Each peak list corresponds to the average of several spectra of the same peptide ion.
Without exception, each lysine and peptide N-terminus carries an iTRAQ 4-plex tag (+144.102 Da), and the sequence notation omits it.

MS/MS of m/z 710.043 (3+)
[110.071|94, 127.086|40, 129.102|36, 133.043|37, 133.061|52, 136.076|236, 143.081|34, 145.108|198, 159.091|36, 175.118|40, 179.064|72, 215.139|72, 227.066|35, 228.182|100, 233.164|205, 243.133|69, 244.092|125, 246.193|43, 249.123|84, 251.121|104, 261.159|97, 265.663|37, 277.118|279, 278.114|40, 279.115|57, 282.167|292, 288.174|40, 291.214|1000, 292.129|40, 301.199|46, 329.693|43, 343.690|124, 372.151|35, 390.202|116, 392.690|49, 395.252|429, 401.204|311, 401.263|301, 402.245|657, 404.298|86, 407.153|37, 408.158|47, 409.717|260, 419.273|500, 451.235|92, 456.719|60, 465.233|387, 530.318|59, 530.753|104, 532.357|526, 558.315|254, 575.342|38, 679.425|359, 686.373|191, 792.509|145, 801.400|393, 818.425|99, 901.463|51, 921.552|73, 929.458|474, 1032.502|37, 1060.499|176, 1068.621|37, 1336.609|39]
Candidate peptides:
#1 HIYQDQMFELFIQK 99%
PTMs: only the fixed ones | Elemental formula: C94[13C]6H150N22[15N]2O25S | Theoretical neutral mass: 2127.1067 Da | Share of listed intensity explained: 87% | Bonds covered: 13 of 13
Fragment matches: 291.214 is y1, 419.273 is y2, 532.357 is y3, 679.425 is y4, 792.509 is y5, 921.552 is y6, 1068.621 is y7, 282.167 is b1, 395.252 is b2, 558.315 is b3, 686.373 is b4, 343.690 is b4++, 801.400 is b5, 401.204 is b5++, 929.458 is b6, 465.233 is b6++, 1060.499 is b7, 530.753 is b7++, 1336.609 is b9, 401.263 is y2-H2O, 402.245 is y2-NH3, 392.690 is b5-NH3++, 456.719 is b6-NH3++, 530.318 is a3, 901.463 is a6, 1032.502 is a7, 215.139 is int(EL-CO), 233.164 is int(LF-CO), 243.133 is int(EL), 244.092 is int(QD), 249.123 is int(FE-CO), 251.121 is int(MF-CO), 261.159 is int(LF), 277.118 is int(FE), 279.115 is int(MF), 292.129 is int(YQ), 372.151 is int(QDQ), 390.202 is int(FEL), 407.153 is int(YQD), 408.158 is int(MFE), 110.071 is imm(H), 136.076 is imm(Y), 145.108 is tag ion

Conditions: The material is from Plasmodium falciparum. The technique used to fragment the peptides was HCD.